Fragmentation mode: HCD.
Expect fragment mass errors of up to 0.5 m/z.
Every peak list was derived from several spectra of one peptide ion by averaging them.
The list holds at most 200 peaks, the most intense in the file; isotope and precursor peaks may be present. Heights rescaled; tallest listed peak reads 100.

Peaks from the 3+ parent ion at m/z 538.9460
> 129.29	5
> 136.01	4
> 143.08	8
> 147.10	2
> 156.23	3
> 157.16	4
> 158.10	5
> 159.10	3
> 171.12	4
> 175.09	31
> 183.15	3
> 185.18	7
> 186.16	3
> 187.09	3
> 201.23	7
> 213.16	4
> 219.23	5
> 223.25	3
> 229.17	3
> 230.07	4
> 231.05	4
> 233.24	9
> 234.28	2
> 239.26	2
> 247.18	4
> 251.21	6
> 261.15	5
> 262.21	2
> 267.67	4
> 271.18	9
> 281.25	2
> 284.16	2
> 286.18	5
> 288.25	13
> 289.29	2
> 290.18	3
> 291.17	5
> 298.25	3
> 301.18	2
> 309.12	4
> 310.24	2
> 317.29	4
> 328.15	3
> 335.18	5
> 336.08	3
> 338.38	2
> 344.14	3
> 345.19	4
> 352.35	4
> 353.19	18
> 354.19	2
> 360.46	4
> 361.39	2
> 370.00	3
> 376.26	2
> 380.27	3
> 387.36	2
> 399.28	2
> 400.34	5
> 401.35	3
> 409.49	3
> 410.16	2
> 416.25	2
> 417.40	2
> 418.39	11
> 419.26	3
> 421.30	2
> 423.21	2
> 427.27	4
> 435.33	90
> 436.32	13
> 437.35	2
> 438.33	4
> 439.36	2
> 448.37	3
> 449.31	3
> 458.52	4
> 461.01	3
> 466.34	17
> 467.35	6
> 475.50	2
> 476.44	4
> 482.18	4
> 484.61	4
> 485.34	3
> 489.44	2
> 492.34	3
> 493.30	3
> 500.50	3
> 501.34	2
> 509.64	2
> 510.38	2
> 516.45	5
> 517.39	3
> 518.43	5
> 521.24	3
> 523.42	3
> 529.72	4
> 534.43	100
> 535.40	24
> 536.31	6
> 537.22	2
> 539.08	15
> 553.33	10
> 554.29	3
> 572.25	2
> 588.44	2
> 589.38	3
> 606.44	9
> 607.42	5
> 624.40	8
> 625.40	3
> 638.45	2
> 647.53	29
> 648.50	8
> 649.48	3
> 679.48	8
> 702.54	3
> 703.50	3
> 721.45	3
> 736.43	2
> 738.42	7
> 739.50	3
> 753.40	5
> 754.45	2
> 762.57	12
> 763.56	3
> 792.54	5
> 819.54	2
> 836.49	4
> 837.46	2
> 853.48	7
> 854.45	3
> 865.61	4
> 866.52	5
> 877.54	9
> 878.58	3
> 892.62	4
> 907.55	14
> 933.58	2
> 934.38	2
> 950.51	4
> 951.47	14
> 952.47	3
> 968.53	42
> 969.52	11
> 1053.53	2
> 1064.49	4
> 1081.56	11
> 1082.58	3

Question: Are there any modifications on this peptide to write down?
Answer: No reportable modification.

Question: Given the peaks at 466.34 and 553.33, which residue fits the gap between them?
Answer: Between the peaks lies a gap of 86.99, matching serine (S), for which the residue mass is 87.03.

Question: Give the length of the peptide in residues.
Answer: 14 residues.

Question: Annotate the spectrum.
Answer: 175.09: y1, 288.25: y2, 435.33: y3, 534.43: y4, 647.53: y5, 762.57: y6, 877.54: y7, 353.19: b3, 466.34: b4, 553.33: b5, 624.40: b6, 738.42: b7, 853.48: b8, 968.53: b9, 1081.56: b10, 271.18: y2-NH3, 606.44: b6-H2O, 951.47: b9-NH3, 418.39: b8-H2O++ or y3-NH3, 354.19: b3 M+1, 436.32: y3 M+1, 467.35: b4 M+1, 535.40: y4 M+1, 554.29: b5 M+1, 625.40: b6 M+1, 648.50: y5 M+1, 739.50: b7 M+1, 763.56: y6 M+1, 854.45: b8 M+1, 878.58: y7 M+1, 952.47: b9-NH3 M+1, 969.52: b9 M+1, 1082.58: b10 M+1

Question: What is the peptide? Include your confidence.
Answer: NTHLSANDDLVFLR
Match confidence: almost certain

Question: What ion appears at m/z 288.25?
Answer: What appears at m/z 288.25 is y2, namely the last 2 residues (LR), charge 1+.